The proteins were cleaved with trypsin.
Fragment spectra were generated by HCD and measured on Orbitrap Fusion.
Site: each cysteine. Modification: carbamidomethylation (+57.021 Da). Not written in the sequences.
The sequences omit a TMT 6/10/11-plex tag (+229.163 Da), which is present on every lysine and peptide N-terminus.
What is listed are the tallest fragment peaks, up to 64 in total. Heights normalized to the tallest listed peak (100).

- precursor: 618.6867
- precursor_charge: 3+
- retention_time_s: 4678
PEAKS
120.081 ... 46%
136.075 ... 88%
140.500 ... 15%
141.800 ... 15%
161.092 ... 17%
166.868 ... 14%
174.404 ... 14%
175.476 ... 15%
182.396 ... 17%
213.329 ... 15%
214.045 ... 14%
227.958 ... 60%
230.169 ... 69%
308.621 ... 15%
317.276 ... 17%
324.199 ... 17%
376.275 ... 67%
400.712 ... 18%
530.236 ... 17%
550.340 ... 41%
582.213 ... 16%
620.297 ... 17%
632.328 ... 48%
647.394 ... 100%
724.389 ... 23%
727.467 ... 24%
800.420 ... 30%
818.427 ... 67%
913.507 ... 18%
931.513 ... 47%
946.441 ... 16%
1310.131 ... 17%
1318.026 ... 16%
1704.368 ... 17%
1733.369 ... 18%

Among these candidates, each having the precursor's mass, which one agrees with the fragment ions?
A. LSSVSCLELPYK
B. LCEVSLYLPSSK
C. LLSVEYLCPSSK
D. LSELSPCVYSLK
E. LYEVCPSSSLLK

(B)
How many b and y ions does each candidate match? 1 for A, 7 for B, 4 for C, 1 for D and 1 for E.

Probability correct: 99%
Fragment matches: 136.075 = imm(Y), 230.169 = cleaved tag, 324.199 = y4(2+), 376.275 = y1, 550.340 = y3, 632.328 = b3, 647.394 = y4, 800.420 = b5-H2O, 818.427 = b5, 913.507 = b6-H2O, 931.513 = b6